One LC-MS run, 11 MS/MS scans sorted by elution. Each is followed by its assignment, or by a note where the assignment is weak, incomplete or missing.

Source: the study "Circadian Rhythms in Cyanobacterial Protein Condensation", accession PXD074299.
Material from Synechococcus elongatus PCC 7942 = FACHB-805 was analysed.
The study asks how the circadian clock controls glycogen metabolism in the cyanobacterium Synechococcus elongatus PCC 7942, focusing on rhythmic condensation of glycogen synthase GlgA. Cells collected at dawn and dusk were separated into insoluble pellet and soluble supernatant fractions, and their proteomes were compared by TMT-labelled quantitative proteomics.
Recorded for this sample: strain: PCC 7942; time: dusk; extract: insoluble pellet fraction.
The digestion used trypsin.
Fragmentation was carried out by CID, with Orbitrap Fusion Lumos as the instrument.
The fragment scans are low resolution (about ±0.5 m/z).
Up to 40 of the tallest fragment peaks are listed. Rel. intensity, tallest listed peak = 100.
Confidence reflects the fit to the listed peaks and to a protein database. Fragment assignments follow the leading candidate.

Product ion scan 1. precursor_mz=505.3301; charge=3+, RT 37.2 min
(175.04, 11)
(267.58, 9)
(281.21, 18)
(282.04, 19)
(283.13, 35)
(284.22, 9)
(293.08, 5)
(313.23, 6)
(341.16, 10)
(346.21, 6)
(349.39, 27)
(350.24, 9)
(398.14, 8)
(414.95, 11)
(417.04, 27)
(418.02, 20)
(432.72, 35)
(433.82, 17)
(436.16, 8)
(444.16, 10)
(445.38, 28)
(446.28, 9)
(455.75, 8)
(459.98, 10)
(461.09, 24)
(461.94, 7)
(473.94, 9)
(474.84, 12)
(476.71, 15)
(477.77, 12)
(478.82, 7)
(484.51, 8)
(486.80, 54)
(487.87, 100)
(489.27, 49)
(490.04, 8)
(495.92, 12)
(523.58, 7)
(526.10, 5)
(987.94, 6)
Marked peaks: none
Ranked matches: no peptide assigned

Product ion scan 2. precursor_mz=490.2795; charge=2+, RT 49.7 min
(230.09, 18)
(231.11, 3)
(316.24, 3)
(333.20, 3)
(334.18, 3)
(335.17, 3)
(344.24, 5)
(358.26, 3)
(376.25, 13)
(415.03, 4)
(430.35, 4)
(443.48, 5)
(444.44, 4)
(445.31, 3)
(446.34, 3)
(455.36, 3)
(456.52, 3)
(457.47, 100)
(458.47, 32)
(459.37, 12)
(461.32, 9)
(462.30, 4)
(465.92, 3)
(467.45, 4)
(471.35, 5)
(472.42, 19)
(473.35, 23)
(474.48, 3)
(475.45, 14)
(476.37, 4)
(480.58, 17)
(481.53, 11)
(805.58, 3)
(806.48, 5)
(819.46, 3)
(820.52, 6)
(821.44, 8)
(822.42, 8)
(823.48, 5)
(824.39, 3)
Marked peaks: none
Ranked matches: unidentified

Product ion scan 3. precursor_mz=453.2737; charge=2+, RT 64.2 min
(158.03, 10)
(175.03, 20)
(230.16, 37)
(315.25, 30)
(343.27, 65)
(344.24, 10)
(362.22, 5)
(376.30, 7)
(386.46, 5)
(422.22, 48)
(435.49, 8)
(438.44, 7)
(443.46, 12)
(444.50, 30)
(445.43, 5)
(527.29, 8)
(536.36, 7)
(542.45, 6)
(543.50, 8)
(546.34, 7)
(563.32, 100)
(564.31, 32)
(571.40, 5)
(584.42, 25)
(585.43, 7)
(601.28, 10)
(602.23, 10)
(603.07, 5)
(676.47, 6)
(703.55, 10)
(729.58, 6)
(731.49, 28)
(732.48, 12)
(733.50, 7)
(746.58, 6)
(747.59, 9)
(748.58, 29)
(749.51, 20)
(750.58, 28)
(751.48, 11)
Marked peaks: none
Ranked matches: not identified

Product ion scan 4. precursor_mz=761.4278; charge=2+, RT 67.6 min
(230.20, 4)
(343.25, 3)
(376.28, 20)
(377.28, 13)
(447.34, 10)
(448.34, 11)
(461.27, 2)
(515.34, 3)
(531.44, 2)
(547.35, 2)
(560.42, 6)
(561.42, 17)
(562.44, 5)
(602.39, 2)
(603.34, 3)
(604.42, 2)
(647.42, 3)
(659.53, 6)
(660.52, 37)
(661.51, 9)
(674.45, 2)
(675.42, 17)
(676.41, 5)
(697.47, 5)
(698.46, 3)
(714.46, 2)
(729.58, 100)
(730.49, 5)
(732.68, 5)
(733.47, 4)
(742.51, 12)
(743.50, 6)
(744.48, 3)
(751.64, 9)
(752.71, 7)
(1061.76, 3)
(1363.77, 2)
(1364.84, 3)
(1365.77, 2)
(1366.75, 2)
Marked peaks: y(1) = 376.28 | b(1) = 343.25
Ranked matches:
1) [TMT6plex]-LAAM[Oxidation]EAQWK[TMT6plex], less likely

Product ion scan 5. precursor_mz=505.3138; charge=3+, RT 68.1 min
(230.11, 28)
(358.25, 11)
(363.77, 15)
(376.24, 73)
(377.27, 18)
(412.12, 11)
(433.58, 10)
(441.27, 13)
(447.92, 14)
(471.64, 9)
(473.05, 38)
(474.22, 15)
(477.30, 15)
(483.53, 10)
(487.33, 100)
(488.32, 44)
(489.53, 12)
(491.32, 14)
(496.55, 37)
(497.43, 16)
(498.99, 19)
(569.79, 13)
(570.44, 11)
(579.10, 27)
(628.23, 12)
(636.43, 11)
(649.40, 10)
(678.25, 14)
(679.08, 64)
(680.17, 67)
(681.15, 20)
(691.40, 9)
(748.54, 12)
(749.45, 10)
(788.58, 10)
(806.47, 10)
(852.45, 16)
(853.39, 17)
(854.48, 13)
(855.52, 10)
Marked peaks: y(1) = 376.24 | y(3) = 691.40 | b(8)^2 = 569.79 | y(2)-H2O = 487.33 | b(7)-H2O^2 = 496.55 | a(1) or y(1)-H2O = 358.25 | y(4) or b(5)-H2O = 748.54 | y(1)+i = 377.27 | y(2)-H2O+i = 488.32
Ranked matches:
1) [TMT6plex]-RPLGLGWEK[TMT6plex], about even

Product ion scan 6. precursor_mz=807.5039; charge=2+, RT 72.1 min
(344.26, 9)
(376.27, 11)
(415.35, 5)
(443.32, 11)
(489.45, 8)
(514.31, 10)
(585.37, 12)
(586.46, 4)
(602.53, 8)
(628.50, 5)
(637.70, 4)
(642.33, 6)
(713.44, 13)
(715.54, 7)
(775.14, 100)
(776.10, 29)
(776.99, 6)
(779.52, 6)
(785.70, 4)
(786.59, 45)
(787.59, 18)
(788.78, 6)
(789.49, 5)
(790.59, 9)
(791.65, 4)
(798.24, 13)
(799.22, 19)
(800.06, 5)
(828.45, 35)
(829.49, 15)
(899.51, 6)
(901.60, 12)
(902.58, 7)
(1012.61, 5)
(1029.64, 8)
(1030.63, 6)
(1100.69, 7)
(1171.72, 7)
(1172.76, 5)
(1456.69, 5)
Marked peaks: none
Ranked matches: no confident match

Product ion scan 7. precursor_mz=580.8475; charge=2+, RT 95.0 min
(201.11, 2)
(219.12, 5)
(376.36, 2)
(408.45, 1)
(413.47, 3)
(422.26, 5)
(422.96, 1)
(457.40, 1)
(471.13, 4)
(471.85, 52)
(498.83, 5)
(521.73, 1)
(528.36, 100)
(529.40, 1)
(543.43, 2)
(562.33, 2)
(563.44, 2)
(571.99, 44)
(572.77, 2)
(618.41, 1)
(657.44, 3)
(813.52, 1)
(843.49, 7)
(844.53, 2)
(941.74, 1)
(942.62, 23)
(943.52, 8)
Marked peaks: y(2) = 219.12 | b(3) = 543.43 | b(4) = 657.44 | b(5) = 843.49 | b(6) = 942.62 | y(2)-H2O = 201.11 | p-H2O^2 = 571.99 | b(5)+i = 844.53 | b(6)+i = 943.52
Ranked matches:
1) [TMT6plex]-TLVNWVLS, highly likely

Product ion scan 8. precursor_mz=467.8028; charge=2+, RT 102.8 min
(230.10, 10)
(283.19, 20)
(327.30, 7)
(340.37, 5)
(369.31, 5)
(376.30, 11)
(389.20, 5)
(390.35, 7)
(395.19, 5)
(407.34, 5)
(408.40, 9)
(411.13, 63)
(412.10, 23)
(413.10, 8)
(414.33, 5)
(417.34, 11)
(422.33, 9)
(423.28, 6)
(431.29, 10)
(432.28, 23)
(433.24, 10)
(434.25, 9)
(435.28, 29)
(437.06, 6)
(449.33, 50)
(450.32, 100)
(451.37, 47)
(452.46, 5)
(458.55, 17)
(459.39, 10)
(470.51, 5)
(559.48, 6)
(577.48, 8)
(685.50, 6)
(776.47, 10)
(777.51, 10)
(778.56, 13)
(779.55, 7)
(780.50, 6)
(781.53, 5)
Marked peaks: none
Ranked matches: no confident match

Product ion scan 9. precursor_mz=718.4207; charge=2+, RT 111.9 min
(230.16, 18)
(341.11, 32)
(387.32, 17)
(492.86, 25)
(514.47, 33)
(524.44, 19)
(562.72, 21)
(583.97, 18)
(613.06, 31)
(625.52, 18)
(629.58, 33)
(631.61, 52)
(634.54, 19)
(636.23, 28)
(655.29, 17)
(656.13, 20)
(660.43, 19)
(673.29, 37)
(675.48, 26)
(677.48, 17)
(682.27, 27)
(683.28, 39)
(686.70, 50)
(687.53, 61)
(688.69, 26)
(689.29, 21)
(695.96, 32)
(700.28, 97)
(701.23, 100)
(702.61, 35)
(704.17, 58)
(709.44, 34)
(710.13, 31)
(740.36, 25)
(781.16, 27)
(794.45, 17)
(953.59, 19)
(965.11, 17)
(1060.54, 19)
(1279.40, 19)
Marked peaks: none
Ranked matches: no reliable match

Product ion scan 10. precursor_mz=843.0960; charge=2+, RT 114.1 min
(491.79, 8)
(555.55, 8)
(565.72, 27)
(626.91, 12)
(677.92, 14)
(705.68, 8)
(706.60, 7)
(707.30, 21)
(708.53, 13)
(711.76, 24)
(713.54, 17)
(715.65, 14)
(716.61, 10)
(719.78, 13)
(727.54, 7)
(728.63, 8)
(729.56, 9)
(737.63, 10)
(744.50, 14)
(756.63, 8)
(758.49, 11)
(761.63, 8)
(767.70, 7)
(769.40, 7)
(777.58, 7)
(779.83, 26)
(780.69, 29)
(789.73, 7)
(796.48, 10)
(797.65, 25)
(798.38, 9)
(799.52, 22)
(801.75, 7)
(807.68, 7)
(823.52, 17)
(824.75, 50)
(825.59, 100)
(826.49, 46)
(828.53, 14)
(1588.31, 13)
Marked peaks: none
Ranked matches: no peptide assigned

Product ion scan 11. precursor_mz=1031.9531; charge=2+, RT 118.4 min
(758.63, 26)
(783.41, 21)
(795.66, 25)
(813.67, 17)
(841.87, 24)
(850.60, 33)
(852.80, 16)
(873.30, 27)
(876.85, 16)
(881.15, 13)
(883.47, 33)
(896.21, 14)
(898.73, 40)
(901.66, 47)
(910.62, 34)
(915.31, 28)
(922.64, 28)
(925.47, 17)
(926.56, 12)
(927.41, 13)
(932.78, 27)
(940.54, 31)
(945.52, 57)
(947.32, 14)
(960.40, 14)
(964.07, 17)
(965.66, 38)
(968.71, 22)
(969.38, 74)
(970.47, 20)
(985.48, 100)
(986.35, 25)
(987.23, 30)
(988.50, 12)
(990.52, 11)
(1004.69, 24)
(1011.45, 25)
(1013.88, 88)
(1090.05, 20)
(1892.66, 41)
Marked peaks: none
Ranked matches: not identified